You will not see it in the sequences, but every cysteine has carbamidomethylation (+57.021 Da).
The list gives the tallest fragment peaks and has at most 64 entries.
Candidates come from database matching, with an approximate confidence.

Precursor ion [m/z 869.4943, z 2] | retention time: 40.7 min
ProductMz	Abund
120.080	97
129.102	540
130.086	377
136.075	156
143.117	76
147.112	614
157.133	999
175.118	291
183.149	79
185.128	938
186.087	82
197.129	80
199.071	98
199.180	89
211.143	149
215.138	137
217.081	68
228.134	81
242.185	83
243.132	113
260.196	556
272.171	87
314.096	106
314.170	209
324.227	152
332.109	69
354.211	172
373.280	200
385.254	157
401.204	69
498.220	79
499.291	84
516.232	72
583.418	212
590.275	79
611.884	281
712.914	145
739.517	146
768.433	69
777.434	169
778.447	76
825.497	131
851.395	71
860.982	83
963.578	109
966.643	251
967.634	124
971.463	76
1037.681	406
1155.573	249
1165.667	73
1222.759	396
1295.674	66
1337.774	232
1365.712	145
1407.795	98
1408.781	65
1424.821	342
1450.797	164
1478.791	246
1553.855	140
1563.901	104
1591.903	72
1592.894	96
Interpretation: ALESDGQANLRPIIIK
Probability correct: 0.99
PTMs: none | Elemental formula: C76H132N22O24 | Monoisotopic mass: 1736.9785 Da | Cleavages seen: 11 of 15 | From protein: Uncharacterized protein (PHATRDRAFT_33928, B7FU92) | Residues: 113-128 | Species: Phaeodactylum tricornutum | Precursor neutral mass: 1736.974 Da
What each peak is: a2 (157.133), b2 (185.128), y1 (147.112), y2 (260.196), y1-H2O (129.102), y9 (1037.681), y11 (1222.759), y1-NH3 (130.086), y13 (1424.821), y11^2 (611.884), y8 (966.643), b11 (1155.573), b14 (1478.791), y5 (583.418), b3 (314.170), y3 (373.280), y14^2 (777.434), a14 (1450.797), internal PII (324.227), internal PI (211.143), y6 (739.517), y13^2 (712.914), b13 (1365.712), y14 (1553.855), internal LE-CO (215.138), internal LE (243.132), internal ESD-H2O (314.096), y13-NH3 (1407.795), internal ES-H2O (199.071), prec-NH3^2 (860.982), y2-H2O (242.185), internal GQ (186.087), internal NL (228.134), b5-H2O (498.220), internal PI-CO (183.149), b5 (516.232), b4 (401.204), y14-H2O^2 (768.433), internal ESD (332.109), internal ES (217.081)

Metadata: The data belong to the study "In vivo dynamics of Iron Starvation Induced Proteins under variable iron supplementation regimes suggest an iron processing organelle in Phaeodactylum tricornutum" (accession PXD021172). Sample origin: Phaeodactylum tricornutum. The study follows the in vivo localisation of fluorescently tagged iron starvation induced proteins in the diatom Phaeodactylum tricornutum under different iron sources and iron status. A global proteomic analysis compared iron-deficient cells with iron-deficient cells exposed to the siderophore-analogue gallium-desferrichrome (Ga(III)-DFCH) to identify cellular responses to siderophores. Experimental condition: material: cells. Digested with trypsin. What were the spectra measured on? Q Exactive Plus.